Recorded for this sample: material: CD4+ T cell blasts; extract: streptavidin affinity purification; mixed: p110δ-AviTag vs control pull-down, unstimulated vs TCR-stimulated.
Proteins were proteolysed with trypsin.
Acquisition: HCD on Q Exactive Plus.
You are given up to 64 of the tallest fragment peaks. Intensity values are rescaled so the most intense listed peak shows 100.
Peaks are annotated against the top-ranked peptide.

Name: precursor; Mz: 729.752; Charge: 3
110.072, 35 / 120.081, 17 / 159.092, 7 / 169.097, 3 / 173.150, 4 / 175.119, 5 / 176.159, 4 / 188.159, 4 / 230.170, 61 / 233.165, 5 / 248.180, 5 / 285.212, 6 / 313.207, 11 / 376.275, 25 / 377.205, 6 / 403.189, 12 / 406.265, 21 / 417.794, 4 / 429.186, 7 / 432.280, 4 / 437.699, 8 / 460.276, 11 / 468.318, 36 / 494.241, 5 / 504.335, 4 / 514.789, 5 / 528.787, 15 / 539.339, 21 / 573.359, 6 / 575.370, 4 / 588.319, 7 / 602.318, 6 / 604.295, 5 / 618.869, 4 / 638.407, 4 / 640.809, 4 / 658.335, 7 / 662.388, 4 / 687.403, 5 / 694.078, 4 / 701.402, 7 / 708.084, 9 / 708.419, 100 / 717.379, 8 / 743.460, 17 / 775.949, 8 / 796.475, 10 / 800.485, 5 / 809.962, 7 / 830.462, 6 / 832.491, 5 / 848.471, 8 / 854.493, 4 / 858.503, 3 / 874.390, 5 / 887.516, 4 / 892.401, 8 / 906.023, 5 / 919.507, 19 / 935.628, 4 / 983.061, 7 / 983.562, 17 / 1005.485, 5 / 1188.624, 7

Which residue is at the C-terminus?
Lysine, i.e. K.

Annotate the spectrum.
y1 +K[TMT6plex] 376.275
y3^2 +TK[TMT6plex] 417.794
y4 +T 935.628
y4^2 468.318
y6^2 +WD 618.869
y7^2 +S 662.388
y10^2 +GGL 775.949
y11^2 +I 832.491
y12^2 +F 906.023
b1 +[TMT6plex]-M[Oxidation] 377.205
b2-64 460.276
b3-64 573.359
b5-64 687.403
b6-64 800.485
b7-64 887.516
b9-64 1188.624
p-64^3 708.419
Imm-F 120.081
Imm-W 159.092
whole tag 230.170

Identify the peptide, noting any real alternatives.
1) [TMT6plex]-M[Oxidation]FIGGLSWDTTK[TMT6plex]K[TMT6plex]: 0.90
Further peaks fit a co-eluting peptide: [TMT6plex]-QTELFAHFIQPAAQK[TMT6plex] (3+), giving y2 504.335, y3 575.370, b3 588.319, b4 701.402, y5 743.460, b5 848.471, b6 919.507